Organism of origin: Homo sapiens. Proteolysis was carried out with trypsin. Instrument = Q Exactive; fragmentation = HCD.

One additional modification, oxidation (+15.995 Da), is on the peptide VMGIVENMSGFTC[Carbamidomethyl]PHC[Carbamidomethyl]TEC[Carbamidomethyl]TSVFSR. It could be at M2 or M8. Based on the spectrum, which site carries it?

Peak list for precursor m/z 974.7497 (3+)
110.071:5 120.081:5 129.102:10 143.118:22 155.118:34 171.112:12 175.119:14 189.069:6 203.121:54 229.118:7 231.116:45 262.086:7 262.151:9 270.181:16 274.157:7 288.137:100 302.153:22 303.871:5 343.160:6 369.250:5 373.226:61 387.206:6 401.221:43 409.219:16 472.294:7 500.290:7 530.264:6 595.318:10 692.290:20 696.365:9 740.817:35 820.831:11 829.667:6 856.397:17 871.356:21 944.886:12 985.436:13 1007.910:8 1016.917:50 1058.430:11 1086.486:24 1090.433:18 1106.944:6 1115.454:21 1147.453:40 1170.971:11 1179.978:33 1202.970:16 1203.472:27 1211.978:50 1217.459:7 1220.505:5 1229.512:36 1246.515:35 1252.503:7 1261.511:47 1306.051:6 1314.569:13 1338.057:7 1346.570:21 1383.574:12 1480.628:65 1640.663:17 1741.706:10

The modification is assigned to M8: VMGIVENM[Oxidation]SGFTC[Carbamidomethyl]PHC[Carbamidomethyl]TEC[Carbamidomethyl]TSVFSR. The modification must be on M8, not on M2, to fit b3 at 288.137, y20++ at 1211.978 and y21++ at 1261.511.

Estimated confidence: 0.99
Ions assigned: 288.14 (b3) | 1480.63 (y12) | 373.23 (a4) | 203.12 (a2) | 1211.98 (y20++) | 1016.92 (y17++) | 1261.51 (y21++) | 231.12 (b2) | 401.22 (b4) | 1147.45 (y19++) | 1229.51 (y21-CH4SO++) | 1246.52 (y10) | 740.82 (y12++) | 1179.98 (y20-CH4SO++) | 1203.47 (y20-NH3++) | 1086.49 (y9) | 302.15 (int(MGI)) | 143.12 (int(GI-CO)) | 871.36 (y14++) | 1346.57 (y23++) | 1115.45 (y19-CH4SO++) | 692.29 (y11++) | 1090.43 (y18++) | 1640.66 (y13) | 856.40 (y7) | 409.22 (y3) | 1202.97 (y20-H2O++) | 270.18 (int(GIV)) | 175.12 (y1) | 985.44 (y8) | 1314.57 (y23-CH4SO++) | 171.11 (int(GI)) | 944.89 (y15++) | 1383.57 (y11) | 820.83 (y13++) | 1058.43 (y18-CH4SO++) | 595.32 (y5) | 1741.71 (y14) | 262.15 (y2) | 696.37 (y6) | 1007.91 (y17-H2O++) | 229.12 (int(VE)) | 262.09 (int(NM[Oxidation])) | 1252.50 (y21-H2O++) | 1338.06 (y23-NH3++) | 472.29 (a5) | 500.29 (b5) | 343.16 (int(VEN)) | 189.07 (int(MG)) | 120.08 (imm. F) | 110.07 (imm. H)